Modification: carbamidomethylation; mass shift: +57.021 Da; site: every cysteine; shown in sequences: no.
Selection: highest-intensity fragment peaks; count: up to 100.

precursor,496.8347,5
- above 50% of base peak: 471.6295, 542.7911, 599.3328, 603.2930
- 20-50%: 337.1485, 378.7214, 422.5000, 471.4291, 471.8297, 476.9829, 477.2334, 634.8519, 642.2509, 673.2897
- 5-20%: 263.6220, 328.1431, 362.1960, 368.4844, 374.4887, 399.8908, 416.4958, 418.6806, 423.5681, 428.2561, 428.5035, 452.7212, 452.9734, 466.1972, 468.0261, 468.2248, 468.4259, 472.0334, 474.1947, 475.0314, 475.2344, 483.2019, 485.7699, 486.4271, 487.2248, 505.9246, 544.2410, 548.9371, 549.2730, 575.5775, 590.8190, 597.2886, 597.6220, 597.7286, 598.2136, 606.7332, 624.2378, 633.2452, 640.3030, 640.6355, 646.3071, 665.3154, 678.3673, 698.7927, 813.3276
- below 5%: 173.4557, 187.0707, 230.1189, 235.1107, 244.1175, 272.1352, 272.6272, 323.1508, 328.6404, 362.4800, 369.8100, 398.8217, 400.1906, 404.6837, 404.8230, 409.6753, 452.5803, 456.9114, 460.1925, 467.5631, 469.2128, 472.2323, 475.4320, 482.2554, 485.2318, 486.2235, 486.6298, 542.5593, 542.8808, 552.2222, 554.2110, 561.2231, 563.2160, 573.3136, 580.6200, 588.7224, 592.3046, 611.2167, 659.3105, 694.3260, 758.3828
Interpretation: RDQSGEYECSALNDVAAPDVRK
ID confidence: secure
Mods: only the fixed ones; Molecular formula: C101H162N32O39S; Mass error: -1.1 ppm; Intensity explained: 56%; Protein match: Opioid binding protein/cell adhesion molecule-like (Opcml, G5E8G3); Organism: Mus musculus; Order taken from the database: R1-D2, A16-K22
Peak labels:
- int(GE), 187.0707
- b4-H2O^2, 235.1107
- b4^2, 244.1175
- b5-H2O^2, 263.6220
- b2, 272.1352
- b5^2, 272.6272
- b6-H2O^2, 328.1431
- b6^2, 337.1485
- y10^3, 362.1960
- y7^2, 378.7214
- y11^3, 399.8908
- b3, 400.1906
- b7-H2O^2, 409.6753
- b7^2, 418.6806
- y12^3, 423.5681
- y8^2, 428.2561
- y13^3, 452.5803
- b4-H2O, 469.2128
- b8-H2O^2, 474.1947
- b8^2, 483.2019
- y9^2, 485.7699
- b4, 487.2248
- y14^3, 505.9246
- y10^2, 542.7911
- y15^3, 548.9371
- y15^3 M+1, 549.2730
- b9-H2O^2, 554.2110
- b9^2, 563.2160
- y11-NH3^2, 590.8190
- b10-H2O^2, 597.7286
- b10-NH3^2, 598.2136
- y11^2, 599.3328
- y16^3, 603.2930
- b10^2, 606.7332
- b11-H2O^2, 633.2452
- y12^2, 634.8519
- b11^2, 642.2509
- y17^3, 646.3071
- y18^3, 665.3154
- b6, 673.2897
- y13^2, 678.3673
- y19^3, 694.3260
- b12^2, 698.7927
- y14^2, 758.3828
- b14^2, 813.3276

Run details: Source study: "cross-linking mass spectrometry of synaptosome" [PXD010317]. Sample organism: Mus musculus. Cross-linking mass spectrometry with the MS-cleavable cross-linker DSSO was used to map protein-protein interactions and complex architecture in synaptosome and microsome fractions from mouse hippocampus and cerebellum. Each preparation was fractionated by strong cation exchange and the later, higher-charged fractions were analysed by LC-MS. Experimental condition: run type: fraction series; strain: C57BL/6; material: hippocampus; extract: synaptosome fraction; treatment: DSSO cross-linking; fraction: SCX fraction 17. Protease for the digest: trypsin. MS/MS on LTQ Orbitrap Elite, fragmentation by CID.